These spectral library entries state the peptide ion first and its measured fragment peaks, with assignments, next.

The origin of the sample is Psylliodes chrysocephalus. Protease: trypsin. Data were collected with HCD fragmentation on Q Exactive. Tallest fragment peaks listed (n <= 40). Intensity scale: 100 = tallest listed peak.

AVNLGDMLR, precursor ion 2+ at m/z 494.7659
818.418 <44.1> <y7>
801.391 <12.3> <y7-17>
731.440 <2.9>
713.424 <7.4>
704.374 <21.5> <y6>
600.336 <18.8>
591.292 <64.1> <y5>
534.269 <6.9> <y4>
531.326 <6.2>
454.230 <2.7>
419.244 <17.8> <y3>
416.299 <5.6>
403.230 <2.5>
401.198 <3.8> <y7-17^2+>
392.687 <5.3>
357.683 <3.4>
352.690 <2.7> <y6^2+>
341.145 <4.3>
288.202 <5.6> <y2>
285.156 <38.6> <b3>
275.106 <18.2>
247.111 <33.7>
242.114 <2.9>
228.135 <8.7> <int NL>
226.082 <2.8>
214.118 <6.6> <int VN>
200.139 <27.8> <int NL-28>
183.112 <4.7>
175.119 <9.5> <y1>
171.113 <43.3> <b2>
143.118 <100.0> <a2>
129.102 <2.4>
120.081 <2.8>
110.072 <4.9>
88.040 <5.7> <Imm-D>
87.056 <13.5> <Imm-N>
86.097 <44.5> <Imm-L/I>
84.081 <2.9>
74.061 <3.5>
72.081 <37.0> <Imm-V>
Certainty: 99%

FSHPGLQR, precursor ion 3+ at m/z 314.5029
570.335 <46.0> <y5>
553.305 <1.7> <y5-17>
524.332 <8.1>
473.280 <12.1> <y4>
425.259 <6.7>
416.254 <1.6>
414.252 <2.3>
404.186 <2.5>
397.714 <10.1> <y7^2+>
355.207 <5.5>
354.200 <2.7> <y6^2+>
354.155 <1.7> <b3-18>
318.182 <2.4>
312.176 <2.6>
303.177 <2.9> <y2>
285.671 <18.6> <y5^2+>
276.504 <1.7>
271.126 <2.1>
225.098 <55.2> <int SH>
225.073 <2.2>
221.052 <1.6>
208.071 <12.9>
207.113 <9.4> <a2>
207.090 <2.4>
197.103 <11.0> <int SH-28>
195.087 <4.8>
186.087 <8.9>
175.119 <9.5> <y1>
169.060 <1.8>
167.092 <5.2>
166.061 <2.9>
136.076 <22.9>
129.102 <6.8>
120.081 <100.0> <Imm-F>
110.071 <13.9> <Imm-H>
103.055 <1.9>
86.097 <15.4> <Imm-L/I>
84.045 <1.6> <Imm-Q-17>
72.081 <6.3>
70.066 <12.4> <Imm-P>
Certainty: 99%